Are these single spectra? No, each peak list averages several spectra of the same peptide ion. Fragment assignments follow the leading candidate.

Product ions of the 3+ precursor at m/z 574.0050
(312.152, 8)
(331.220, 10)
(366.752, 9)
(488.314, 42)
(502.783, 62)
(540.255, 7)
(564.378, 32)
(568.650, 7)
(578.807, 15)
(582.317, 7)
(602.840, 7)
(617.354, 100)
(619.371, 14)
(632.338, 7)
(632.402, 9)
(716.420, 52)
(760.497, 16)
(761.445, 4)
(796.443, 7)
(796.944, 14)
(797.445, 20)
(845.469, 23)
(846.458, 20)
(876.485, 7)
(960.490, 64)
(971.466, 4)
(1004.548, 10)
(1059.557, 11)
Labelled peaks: 312.152 int(PVD), 331.220 b6 2+, 488.314 y4, 502.783 b9 2+, 540.255 int(PVDEV), 564.378 b5, 578.807 y10 2+, 617.354 y5, 632.402 int(PKPIPV), 716.420 y6, 760.497 b7, 796.443 y14 2+, 845.469 y7, 960.490 y8, 1059.557 y9
Likeliest peptide: KPKPIPVDEVESIIR [secure, 99%]
Modified residues: none
Elemental formula: C78H134N20O23
Explained intensity: 78%
Backbone bonds with an ion: 8 of 14
Order not fixed by the main ion series: P2-I5, S12-R15

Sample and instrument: This sample is of Zea mays origin. Precursors were fragmented using CID.